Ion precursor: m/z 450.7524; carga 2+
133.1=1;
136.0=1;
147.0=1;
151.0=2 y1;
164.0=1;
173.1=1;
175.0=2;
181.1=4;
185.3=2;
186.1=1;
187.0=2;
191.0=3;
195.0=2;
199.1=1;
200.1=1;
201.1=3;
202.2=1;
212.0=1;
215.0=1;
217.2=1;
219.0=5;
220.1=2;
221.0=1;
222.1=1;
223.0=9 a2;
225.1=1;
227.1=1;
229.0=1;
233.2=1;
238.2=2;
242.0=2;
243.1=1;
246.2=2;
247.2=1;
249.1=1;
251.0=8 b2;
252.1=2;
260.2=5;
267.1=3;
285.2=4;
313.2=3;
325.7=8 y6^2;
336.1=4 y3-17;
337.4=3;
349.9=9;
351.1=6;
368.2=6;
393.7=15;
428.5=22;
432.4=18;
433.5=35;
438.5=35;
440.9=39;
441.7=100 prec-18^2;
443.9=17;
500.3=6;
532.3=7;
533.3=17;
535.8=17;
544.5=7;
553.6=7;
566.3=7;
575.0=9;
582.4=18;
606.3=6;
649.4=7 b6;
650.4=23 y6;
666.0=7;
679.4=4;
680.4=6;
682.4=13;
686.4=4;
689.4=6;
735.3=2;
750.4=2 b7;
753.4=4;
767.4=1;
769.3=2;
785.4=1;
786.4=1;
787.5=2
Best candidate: SYPSLTTK[+4.0251]
Confidence in the match: 90%
PTMs: a SILAC label on K8; Precursor error: +0.0 ppm; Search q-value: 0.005; From protein: 116 kDa U5 small nuclear ribonucleoprotein component (EFTUD2, Q15029); Residues: 613-620; Measured neutral mass: 899.490 Da

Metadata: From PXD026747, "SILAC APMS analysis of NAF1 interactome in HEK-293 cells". Source organism: Homo sapiens. Sample conditions: strain: Flp-In T-REx 293; material: cells; time: 3 h induction. Digestion was done with trypsin. These spectra were measured on LTQ Orbitrap Elite. Fragment m/z values are accurate only to about 0.5.